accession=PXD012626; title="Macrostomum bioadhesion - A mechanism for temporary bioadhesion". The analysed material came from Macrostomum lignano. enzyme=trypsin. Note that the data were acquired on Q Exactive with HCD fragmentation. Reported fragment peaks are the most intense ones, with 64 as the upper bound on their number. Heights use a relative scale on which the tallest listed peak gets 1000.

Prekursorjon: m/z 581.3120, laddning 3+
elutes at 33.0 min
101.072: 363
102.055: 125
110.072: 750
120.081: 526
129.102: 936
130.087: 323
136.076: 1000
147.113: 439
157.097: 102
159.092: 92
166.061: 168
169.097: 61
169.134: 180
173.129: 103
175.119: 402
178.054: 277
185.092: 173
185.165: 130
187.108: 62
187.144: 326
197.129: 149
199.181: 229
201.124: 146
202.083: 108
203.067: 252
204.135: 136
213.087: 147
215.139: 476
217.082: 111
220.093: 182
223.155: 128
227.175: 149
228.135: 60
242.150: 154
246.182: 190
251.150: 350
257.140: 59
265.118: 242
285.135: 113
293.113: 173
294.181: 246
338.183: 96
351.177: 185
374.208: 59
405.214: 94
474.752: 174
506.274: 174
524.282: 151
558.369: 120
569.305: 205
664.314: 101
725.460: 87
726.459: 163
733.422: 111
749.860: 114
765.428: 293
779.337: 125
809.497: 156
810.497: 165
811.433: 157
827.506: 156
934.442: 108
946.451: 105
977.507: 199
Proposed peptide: IHSVSLQPDPVHLDGK
Certainty: 0.99
Calculated mass: 1740.9159 Da | Error: -1.0 ppm | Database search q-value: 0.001 | Residues whose order the peaks leave open: I1-H2, V4-S5, L6-Q7, P8-D9, P10-V11, H12-D14
Peak labels: 101.07 is imm. Q, 110.07 is imm. H, 129.10 is y1-H2O, 130.09 is y1-NH3, 147.11 is y1, 187.11 is y2-NH3, 204.14 is y2, 223.16 is a2, 251.15 is b2, 338.18 is b3, 374.21 is b7-H2O++, 506.27 is b5-H2O, 524.28 is b5, 569.31 is y5, 765.43 is b7, 977.51 is b9